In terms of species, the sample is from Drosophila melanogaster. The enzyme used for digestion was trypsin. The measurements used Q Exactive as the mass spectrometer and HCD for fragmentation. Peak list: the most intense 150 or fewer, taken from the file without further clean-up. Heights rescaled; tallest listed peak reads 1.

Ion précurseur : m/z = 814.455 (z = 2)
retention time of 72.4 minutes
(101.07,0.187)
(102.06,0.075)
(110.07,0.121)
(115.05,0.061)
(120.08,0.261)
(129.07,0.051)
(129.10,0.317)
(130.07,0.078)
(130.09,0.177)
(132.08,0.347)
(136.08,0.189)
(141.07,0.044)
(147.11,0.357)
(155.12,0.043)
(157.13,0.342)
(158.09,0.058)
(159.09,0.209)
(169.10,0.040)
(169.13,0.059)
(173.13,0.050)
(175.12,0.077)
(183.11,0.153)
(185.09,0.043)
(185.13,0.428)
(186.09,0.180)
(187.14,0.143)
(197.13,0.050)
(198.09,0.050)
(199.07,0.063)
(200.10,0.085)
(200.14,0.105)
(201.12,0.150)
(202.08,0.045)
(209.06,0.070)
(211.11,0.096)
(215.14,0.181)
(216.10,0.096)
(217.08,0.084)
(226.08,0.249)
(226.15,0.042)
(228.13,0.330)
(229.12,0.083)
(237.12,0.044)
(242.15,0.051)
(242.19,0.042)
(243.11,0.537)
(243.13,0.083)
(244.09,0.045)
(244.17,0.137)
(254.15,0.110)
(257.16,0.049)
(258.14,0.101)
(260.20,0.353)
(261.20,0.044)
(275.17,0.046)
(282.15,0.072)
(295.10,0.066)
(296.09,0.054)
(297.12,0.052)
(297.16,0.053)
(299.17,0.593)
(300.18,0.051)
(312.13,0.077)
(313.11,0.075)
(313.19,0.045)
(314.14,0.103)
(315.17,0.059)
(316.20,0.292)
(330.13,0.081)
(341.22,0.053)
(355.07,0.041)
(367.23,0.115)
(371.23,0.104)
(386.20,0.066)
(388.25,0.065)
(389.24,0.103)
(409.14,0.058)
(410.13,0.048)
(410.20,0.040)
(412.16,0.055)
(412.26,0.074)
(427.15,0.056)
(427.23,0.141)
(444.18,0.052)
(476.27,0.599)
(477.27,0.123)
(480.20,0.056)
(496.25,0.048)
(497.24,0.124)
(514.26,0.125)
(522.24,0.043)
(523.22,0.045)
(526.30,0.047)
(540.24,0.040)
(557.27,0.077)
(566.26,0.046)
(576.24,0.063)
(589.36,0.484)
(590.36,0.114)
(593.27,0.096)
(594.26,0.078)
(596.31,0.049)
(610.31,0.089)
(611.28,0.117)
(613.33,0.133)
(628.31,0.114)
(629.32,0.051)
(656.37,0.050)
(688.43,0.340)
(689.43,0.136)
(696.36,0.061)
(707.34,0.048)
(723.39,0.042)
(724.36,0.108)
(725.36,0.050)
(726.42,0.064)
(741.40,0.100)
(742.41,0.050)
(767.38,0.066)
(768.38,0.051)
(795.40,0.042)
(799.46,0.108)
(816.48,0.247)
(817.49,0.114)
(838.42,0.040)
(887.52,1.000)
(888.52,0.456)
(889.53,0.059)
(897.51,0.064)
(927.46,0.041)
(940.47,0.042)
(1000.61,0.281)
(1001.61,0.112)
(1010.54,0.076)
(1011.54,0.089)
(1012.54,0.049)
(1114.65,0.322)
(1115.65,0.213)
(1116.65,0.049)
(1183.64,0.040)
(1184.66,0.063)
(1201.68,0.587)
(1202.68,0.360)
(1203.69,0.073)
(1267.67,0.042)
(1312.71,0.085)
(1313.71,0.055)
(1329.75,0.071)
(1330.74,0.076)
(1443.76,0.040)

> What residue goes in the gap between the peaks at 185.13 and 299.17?
Here the gap is 114.04, a match for asparagine (N) with its residue mass of 114.04.

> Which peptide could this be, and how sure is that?
1) LANQSNIAQVLSELK 99%

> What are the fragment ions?
m/z 887.52: y8
m/z 476.27: y4
m/z 299.17: b3
m/z 1201.68: y11
m/z 243.11: int(NQ)
m/z 589.36: y5
m/z 888.52: y8 isotope
m/z 185.13: b2
m/z 1202.68: y11 isotope
m/z 147.11: y1
m/z 260.20: y2
m/z 157.13: a2
m/z 688.43: y6
m/z 228.13: int(NI)
m/z 1114.65: y10
m/z 129.10: y1-H2O
m/z 1000.61: y9
m/z 816.48: y7
m/z 1115.65: y10 isotope
m/z 101.07: Imm-Q
m/z 215.14: int(EL-CO)
m/z 186.09: int(AN)
m/z 130.09: y1-NH3
m/z 183.11: int(LS-H2O)
m/z 201.12: int(LS)
m/z 427.23: b4
m/z 689.43: y6 isotope
m/z 514.26: b5
m/z 497.24: b5-NH3
m/z 477.27: y4 isotope
m/z 611.28: b6-NH3
m/z 590.36: y5 isotope
m/z 817.49: y7 isotope
m/z 1001.61: y9 isotope
m/z 799.46: y7-NH3
m/z 724.36: b7-NH3
m/z 200.14: int(NI-CO)
m/z 371.23: y3-H2O
m/z 314.14: int(ANQ)
m/z 389.24: y3
m/z 216.10: int(QS)
m/z 200.10: int(AQ)
m/z 1312.71: y12-NH3
m/z 217.08: int(SE)
m/z 243.13: int(EL)
m/z 1330.74: y12 isotope
m/z 102.06: Imm-E
m/z 412.26: int(IAQV)
m/z 1203.69: y11 2nd isotope
m/z 282.15: b3-NH3
m/z 1329.75: y12
m/z 386.20: int(SNIA)
m/z 1184.66: y11-NH3
m/z 199.07: int(SE-H2O)
m/z 158.09: int(AN-CO)
m/z 1313.71: y12-NH3 isotope
m/z 341.22: int(QVL)
m/z 300.18: b3 isotope
m/z 725.36: b7-NH3 isotope
m/z 656.37: y12-H2O²⁺
m/z 173.13: int(LS-CO)
m/z 198.09: int(QS-H2O)
m/z 1116.65: y10 2nd isotope
m/z 496.25: b5-H2O
m/z 313.19: int(IAQ)
m/z 202.08: int(SN)
m/z 261.20: y2 isotope
m/z 242.19: y2-H2O
m/z 795.40: b8-NH3
m/z 410.20: b4-NH3

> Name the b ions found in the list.
b2, b3, b4 and b5.

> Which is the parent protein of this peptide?
AP complex subunit beta (AP-1-2beta, Q24253), residues 346 to 360.